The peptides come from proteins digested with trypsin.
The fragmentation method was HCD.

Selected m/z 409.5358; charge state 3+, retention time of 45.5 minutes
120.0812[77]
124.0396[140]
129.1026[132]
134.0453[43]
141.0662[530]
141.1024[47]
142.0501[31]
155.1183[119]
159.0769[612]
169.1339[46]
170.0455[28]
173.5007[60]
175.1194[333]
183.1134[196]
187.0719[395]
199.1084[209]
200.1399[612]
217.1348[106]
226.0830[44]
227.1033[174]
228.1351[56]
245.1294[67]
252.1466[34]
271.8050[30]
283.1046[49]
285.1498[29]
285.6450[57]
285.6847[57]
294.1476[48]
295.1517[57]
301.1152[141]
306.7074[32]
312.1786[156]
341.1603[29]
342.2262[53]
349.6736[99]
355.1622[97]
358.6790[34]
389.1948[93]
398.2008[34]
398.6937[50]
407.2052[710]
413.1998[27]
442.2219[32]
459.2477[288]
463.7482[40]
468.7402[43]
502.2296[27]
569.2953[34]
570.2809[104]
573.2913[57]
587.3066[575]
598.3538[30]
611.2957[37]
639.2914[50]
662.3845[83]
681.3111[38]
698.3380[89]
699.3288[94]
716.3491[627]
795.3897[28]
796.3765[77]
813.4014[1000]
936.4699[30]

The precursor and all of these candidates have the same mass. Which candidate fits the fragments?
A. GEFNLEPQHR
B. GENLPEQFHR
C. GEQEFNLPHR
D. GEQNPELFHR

It is B, GENLPEQFHR. b and y ions matched to peaks: 3 for A, 11 for B, 3 for C and 4 for D.

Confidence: firm
Assignments:
- y6, 813.4014
- y6^2, 407.2052
- y5, 716.3491
- a2, 159.0769
- NL-CO internal, 200.1399
- y4, 587.3066
- b2, 187.0719
- y1, 175.1194
- y3, 459.2477
- PE-CO internal, 199.1084
- PE internal, 227.1033
- y2, 312.1786
- b3, 301.1152
- y4-NH3, 570.2809
- y5-H2O^2, 349.6736
- PEQ internal, 355.1622
- y5-NH3, 699.3288
- y5-H2O, 698.3380
- imm. F, 120.0812
- y6-NH3, 796.3765
- y4-NH3^2, 285.6450
- y2-NH3, 295.1517
- NL internal, 228.1351
- PEQFH internal, 639.2914
- y6-NH3^2, 398.6937
- b3-H2O, 283.1046
- y7^2, 463.7482
- y5^2, 358.6790
- y6-H2O^2, 398.2008
- y4-H2O, 569.2953
- y3-NH3, 442.2219
- y6-H2O, 795.3897
- PEQF internal, 502.2296